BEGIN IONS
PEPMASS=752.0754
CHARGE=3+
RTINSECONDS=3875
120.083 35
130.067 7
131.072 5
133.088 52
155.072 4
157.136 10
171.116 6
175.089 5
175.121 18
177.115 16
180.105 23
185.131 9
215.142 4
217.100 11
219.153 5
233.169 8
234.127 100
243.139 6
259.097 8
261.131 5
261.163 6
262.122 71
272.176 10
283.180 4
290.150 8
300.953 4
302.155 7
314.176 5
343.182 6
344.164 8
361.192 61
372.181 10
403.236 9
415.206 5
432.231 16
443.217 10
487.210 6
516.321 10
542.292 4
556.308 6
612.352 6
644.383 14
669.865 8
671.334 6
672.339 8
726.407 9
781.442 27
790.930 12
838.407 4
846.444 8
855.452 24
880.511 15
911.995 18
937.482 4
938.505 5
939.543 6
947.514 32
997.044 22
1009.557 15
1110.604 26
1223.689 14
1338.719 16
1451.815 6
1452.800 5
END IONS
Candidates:
- NFVAIEELDLTEVHQLLDR	very high, 99%
PTMs: none
Elemental formula: C100H160N26O33
Calculated mass: 2253.1641 Da
Precursor mass error: +17.8 ppm
Cleavages seen: 17 of 18
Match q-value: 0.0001
Protein match: Aspartate carbamoyltransferase (pyrB, A0A1D2LD53)
Residues: 3-21
Protein's organism: Brochothrix thermosphacta
Residues the ladder does not order: N1-F2
Marked peaks: F immonium = 120.083, int AI-CO = 157.136, int VA = 171.116, y1 = 175.121, int AI = 185.131, int LT = 215.142, a2 = 234.127, int IE = 243.139, int EE = 259.097, b2 = 262.122, y2 = 290.150, int AIE = 314.176, b3-H2O = 343.182, b3-NH3 = 344.164, b3 = 361.192, int IEE = 372.181, y3 = 403.236, b4-NH3 = 415.206, b4 = 432.231, int AIEE = 443.217, int EELD = 487.210, y4 = 516.321, y10++ = 612.352, y5 = 644.383, y11++ = 669.865, y12++ = 726.407, y6 = 781.442, y13++ = 790.930, y14-H2O++ = 846.444, y14++ = 855.452, y7 = 880.511, y15++ = 911.995, y16-H2O++ = 938.505, y16++ = 947.514, y17++ = 997.044, y8 = 1009.557, y9 = 1110.604, y10 = 1223.689, y11 = 1338.719, y12 = 1451.815

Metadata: The sample: material: bacterial cells; medium: meat simulation medium; time: exponential growth phase. The proteins were cleaved with trypsin. Peptides were fragmented with HCD and the spectra were recorded on Q Exactive HF-X.